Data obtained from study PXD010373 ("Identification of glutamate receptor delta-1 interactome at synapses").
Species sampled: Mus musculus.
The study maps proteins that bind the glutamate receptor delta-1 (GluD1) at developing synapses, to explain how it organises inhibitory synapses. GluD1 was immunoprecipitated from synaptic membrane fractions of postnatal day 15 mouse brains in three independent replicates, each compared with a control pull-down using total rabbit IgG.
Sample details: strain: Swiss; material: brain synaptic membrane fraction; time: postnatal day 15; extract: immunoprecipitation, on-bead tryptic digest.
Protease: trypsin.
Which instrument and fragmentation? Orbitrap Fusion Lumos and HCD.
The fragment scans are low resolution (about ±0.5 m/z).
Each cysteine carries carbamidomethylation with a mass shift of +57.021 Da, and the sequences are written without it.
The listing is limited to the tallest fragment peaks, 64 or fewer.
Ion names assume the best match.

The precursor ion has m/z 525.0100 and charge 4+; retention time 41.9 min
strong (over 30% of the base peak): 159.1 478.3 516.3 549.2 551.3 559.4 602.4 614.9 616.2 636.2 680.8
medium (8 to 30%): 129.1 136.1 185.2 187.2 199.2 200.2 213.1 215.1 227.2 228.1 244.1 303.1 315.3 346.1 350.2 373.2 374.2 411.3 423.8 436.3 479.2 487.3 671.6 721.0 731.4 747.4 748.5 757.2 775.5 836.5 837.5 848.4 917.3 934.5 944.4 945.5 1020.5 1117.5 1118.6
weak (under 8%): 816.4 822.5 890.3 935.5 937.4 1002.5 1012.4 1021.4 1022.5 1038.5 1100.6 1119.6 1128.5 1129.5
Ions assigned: 303.1 y2 +RK; 374.2 y3 +A; 487.3 y4 +L; 244.1 y4++; 747.4 y6 +ME; 1020.5 y8 +SW; 1117.5 y9 +P; 559.4 y9++; 373.2 y9+++; 680.8 y11++ +DQ; 731.4 y12++ +T; 478.3 b4; 549.2 b5 +A; 636.2 b6 +S; 1002.5 y8-H2O; 1100.6 y9-NH3; 129.1 a1 or y1-H2O; 136.1 Imm-Y; 159.1 Imm-W; 479.2 b4 isotope; 1118.6 y9 isotope
Match: RASYASTDQPSWMELARK
Match probability: 99%
Also possible: none
Chemical formula: C90H141N27O29S; Precursor error: -0.0 ppm; Explained intensity: 43%; Bond coverage: 10 of 17; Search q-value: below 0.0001; Species: Mus musculus; Measured neutral mass: 2096.011 Da; Order not shown by the fragments: R1-Y4, D8-Q9, S11-W12, M13-E14, R17-K18